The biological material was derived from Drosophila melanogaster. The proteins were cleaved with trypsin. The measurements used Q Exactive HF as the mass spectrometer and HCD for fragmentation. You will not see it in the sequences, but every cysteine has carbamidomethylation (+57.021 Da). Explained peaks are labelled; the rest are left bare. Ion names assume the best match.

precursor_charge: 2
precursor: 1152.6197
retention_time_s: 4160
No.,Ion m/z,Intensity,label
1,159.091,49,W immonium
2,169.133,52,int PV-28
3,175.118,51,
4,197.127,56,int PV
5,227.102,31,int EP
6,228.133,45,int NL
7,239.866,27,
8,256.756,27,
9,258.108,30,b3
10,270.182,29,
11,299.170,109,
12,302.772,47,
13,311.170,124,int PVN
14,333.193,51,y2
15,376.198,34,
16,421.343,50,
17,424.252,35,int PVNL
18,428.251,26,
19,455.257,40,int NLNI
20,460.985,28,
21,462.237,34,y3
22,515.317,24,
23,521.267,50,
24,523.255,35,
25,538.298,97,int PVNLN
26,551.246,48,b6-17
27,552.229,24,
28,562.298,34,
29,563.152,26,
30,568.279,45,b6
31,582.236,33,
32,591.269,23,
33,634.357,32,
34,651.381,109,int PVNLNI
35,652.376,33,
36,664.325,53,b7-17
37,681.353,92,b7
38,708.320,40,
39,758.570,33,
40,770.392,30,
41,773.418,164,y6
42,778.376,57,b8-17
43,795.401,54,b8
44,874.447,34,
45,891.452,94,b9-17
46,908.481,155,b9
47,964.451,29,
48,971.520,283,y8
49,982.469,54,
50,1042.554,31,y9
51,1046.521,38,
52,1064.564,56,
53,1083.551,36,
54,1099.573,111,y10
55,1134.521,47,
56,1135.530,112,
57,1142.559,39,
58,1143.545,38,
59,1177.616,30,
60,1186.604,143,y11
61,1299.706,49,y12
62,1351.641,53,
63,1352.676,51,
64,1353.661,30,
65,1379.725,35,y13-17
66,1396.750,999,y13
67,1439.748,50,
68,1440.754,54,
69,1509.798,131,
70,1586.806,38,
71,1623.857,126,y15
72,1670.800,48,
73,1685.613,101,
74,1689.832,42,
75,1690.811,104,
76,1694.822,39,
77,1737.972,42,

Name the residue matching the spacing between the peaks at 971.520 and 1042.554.
The difference is 71.034, which corresponds to alanine (A), residue mass 71.037.

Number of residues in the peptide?
Number of residues: 22.

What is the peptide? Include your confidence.
- AGEPVNLNIPISGAPTPTIEWK (near certain)

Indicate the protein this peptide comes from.
Bent, isoform F (bt, D1YSG0), residues 6179 to 6200.

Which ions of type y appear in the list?
y2, y3, y6, y8, y9, y10, y11, y12, y13 and y15.

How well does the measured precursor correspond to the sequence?
Expected m/z 1152.6154; deviation +3.8 ppm.

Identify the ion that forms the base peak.
m/z 1396.750 is identified as y13, representing the last 13 residues (PISGAPTPTIEWK), charge 1+.